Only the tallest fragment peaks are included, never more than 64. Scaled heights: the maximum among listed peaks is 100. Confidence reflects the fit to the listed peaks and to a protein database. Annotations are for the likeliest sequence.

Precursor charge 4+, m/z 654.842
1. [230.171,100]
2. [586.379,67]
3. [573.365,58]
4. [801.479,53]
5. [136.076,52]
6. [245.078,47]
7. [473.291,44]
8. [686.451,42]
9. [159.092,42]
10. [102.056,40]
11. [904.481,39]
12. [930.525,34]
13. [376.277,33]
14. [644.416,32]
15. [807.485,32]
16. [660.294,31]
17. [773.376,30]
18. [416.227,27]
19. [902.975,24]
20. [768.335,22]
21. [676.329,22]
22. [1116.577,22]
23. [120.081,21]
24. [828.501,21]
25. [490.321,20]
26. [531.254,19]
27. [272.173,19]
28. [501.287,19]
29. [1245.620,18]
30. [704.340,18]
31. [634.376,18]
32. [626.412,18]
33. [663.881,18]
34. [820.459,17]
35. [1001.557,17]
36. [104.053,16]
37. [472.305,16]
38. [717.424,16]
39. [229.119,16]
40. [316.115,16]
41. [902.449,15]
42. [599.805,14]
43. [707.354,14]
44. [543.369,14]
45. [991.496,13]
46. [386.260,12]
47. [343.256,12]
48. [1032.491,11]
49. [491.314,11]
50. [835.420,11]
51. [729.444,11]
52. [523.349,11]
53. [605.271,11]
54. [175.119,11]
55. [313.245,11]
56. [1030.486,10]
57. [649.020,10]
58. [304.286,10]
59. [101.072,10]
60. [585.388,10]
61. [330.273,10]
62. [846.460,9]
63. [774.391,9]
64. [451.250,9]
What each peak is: 175.119 (y1 +R), 272.173 (y2 +P), 416.227 (y4 +GS), 531.254 (y5 +D), 660.294 (y6 +E), 773.376 (y7 +L), 1030.486 (y9 +QE), 586.379 (b3 +LK[TMT6plex]D), 828.501 (b5 +LE), 663.881 (b10²⁺), 101.072 (immonium Q), 102.056 (immonium E), 104.053 (immonium M), 230.171 (intact tag)
Putative peptide: LK[TMT6plex]DLEEGIQALM[Oxidation]QELEDGSPR 99%
Modified residues: a TMT 6/10/11-plex tag on K2 and oxidation on M12 | Calculated mass: 2615.3315 Da | Bonds covered: 10 of 20 | Protein: Somatotropin (Gh1, P01244) | Taxon: Rattus norvegicus | Neutral mass: 2615.339 Da

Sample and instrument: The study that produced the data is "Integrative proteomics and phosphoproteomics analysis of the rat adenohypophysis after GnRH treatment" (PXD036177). Sample species: Rattus norvegicus. Sample conditions: material: adenohypophysis; multiplexed conditions: negative control and GnRH (gonadorelin) treated. Digested with trypsin. Fragmentation was carried out by HCD, with Q Exactive HF as the instrument.